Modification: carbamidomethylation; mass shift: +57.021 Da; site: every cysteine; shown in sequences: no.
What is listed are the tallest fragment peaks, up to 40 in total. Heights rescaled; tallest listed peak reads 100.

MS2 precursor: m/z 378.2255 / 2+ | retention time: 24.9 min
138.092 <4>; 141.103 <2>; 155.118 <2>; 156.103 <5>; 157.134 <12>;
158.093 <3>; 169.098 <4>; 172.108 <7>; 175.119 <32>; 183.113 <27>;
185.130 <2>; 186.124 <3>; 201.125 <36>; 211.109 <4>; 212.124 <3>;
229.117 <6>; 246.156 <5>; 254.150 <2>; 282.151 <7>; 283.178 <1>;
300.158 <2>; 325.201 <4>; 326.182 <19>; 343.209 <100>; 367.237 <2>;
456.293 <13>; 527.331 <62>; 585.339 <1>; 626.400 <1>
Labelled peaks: {"175.119": "y1 +R", "246.156": "y2 +A", "343.209": "y3 +P", "456.293": "y4 +I", "527.331": "y5 +A", "626.400": "y6 +V", "229.117": "b2 +EV", "300.158": "b3 +A", "158.093": "y1-NH3", "325.201": "y3-H2O", "326.182": "y3-NH3", "211.109": "b2-H2O", "201.125": "a2", "141.103": "int(PA-CO)", "157.134": "int(AI-CO)", "169.098": "int(PA)", "185.130": "int(AI)"}
Putative peptide: EVAIPAR [almost certain]
Modifications: none
Elemental formula: C33H58N10O10
Mass error: +3.6 ppm
Intensity explained: 83%
Backbone bonds with an ion: 6 of 6
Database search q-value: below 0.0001
Neutral mass: 754.436 Da

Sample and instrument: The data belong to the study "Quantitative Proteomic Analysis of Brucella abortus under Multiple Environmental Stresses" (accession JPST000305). The origin of the sample is Brucella abortus. Recorded for this sample: strain: 104-M; material: cells. The digesting enzyme was trypsin. Recorded on Q Exactive.